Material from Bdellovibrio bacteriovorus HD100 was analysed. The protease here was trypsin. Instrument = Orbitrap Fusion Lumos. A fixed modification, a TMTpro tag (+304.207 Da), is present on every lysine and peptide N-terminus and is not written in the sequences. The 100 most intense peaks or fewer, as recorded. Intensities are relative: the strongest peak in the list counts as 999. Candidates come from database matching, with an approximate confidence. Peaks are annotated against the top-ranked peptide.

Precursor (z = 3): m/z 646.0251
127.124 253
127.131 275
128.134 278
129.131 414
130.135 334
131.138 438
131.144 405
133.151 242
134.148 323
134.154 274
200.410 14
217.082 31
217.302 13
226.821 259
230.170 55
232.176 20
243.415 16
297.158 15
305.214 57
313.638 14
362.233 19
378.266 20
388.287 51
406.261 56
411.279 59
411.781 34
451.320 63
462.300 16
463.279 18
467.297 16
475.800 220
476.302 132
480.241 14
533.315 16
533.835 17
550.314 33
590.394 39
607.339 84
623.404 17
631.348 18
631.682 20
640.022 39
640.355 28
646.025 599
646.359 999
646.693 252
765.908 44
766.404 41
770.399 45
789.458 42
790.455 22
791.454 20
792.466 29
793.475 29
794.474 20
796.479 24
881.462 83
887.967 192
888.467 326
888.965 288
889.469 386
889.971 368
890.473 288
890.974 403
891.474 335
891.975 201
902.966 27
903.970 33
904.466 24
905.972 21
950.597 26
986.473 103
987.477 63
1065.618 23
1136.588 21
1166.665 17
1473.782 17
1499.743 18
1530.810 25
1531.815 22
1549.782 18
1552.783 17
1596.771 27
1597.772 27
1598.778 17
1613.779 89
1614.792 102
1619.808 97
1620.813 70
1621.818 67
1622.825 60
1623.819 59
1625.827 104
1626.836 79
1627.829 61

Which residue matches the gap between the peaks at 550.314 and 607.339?
Gap: 57.025 | Match: glycine (G) | Residue mass: 57.021

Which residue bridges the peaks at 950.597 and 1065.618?
Taking the difference yields 115.021, in agreement with aspartate (D), residue mass 115.027.

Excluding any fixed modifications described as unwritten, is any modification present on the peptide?
No, there is none to report.

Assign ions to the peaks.
precursor^3+ isotope: 646.36
precursor^3+: 646.03
reporter ion: 131.14
reporter ion: 129.13
reporter ion: 131.14
reporter ion: 130.14
reporter ion: 134.15
reporter ion: 128.13
reporter ion: 127.13
reporter ion: 134.15
reporter ion: 127.12
precursor^3+ 2nd isotope: 646.69
reporter ion: 133.15
y_5^2+: 475.80
y_5^2+ isotope: 476.30
b_7: 986.47
b_4: 607.34
b_7 isotope: 987.48
y_4^2+: 411.28
cleaved tag: 305.21
b_1: 406.26
b_5: 770.40
y_11^2+: 765.91
y_11^2+ isotope: 766.40
precursor-H2O^3+: 640.02
y_2-NH3: 590.39
y_4^2+ isotope: 411.78
b_3: 550.31
precursor-H2O^3+ isotope: 640.36
y_5: 950.60
y_11: 1530.81
y_6: 1065.62
y_11 isotope: 1531.82
a_1: 378.27
b_2: 463.28
y_7: 1166.67
y_10: 1473.78
y_6^2+: 533.32

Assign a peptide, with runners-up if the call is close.
TGSGYTDETLKR
Estimated probability: 99%
Other possibilities: -

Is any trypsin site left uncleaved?
Yes; the enzyme missed 1, after K11.